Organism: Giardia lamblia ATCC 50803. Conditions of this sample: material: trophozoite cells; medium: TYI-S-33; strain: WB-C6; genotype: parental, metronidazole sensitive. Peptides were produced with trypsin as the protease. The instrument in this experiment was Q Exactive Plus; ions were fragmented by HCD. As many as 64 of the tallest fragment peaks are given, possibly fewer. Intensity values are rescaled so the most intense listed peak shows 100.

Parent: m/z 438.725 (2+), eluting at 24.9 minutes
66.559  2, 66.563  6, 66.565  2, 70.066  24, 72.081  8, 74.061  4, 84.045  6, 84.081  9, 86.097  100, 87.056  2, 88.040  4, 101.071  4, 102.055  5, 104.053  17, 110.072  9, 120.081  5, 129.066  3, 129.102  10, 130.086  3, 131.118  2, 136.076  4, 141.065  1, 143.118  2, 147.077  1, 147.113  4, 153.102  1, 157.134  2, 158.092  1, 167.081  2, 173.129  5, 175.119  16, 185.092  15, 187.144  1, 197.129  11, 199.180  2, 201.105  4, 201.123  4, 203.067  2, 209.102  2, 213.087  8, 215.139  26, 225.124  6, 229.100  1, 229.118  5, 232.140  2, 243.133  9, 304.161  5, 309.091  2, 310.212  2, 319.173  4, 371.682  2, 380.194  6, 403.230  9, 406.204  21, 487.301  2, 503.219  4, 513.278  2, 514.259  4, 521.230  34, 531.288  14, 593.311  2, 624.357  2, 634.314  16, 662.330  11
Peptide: ELIDSSGR (99%)
Elemental formula: C35H61N11O15
Calculated monoisotopic mass: 875.4349 Da
Species: Giardia intestinalis
Precursor neutral mass: 875.435 Da
Marked peaks: Imm-E-H2O (84.045); Imm-L/I (86.097); Imm-D (88.040); a1 (102.055); y1-NH3 (158.092); y1 (175.119); internal-ID-CO (201.123); internal-DS (203.067); a2 (215.139); b2-H2O (225.124); internal-ID (229.118); y2 (232.140); b2 (243.133); y3 (319.173); y4 (406.204); y5-H2O (503.219); y5 (521.230); y6 (634.314)